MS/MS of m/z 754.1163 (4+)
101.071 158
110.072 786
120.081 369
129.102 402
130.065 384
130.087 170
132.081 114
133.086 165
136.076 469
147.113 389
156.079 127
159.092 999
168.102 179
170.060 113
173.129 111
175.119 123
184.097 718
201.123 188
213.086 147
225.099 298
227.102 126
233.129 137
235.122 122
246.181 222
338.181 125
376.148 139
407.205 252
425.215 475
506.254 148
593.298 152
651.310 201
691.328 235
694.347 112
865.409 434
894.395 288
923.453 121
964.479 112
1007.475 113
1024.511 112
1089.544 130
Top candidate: HSLSPEQDIK[Succinyl]FTGHVSWVGNTSMEVK [0.99]
Elemental formula: C132H201N35O44S; Calculated mass: 3012.4287 Da; Precursor mass error: +2.4 ppm; Cleavages seen: 12 of 25; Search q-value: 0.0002; Protein: Acyl-coenzyme A thioesterase 9, mitochondrial (Acot9, Q9R0X4); Location: 156-181; Protein's organism: Mus musculus; Measured neutral mass: 3012.436 Da
Annotation: 101.071 -> Imm-Q | 110.072 -> Imm-H | 120.081 -> Imm-F | 129.102 -> y1-H2O+ | 130.087 -> y1-NH3+ | 147.113 -> y1+ | 159.092 -> Imm-W | 173.129 -> internal-SL-CO | 201.123 -> internal-SL | 225.099 -> b2+ | 227.102 -> internal-PE | 246.181 -> y2+ | 338.181 -> b3+ | 407.205 -> b4-H2O+ | 425.215 -> b4+ | 593.298 -> y5+ | 651.310 -> b6+ | 694.347 -> y6+ | 865.409 -> y8+ | 894.395 -> b8+ | 923.453 -> b16-H2O++ | 964.479 -> y9+ | 1007.475 -> b9+

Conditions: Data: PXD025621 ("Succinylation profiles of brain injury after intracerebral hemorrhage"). The specimen is from Mus musculus. Recorded for this sample: strain: C57BL/6; material: brain tissue; treatment: sham (saline injection); time: 3 days after surgery; extract: succinyllysine-enriched peptides. The digest was prepared with trypsin. Data were collected with HCD fragmentation on Q Exactive HF.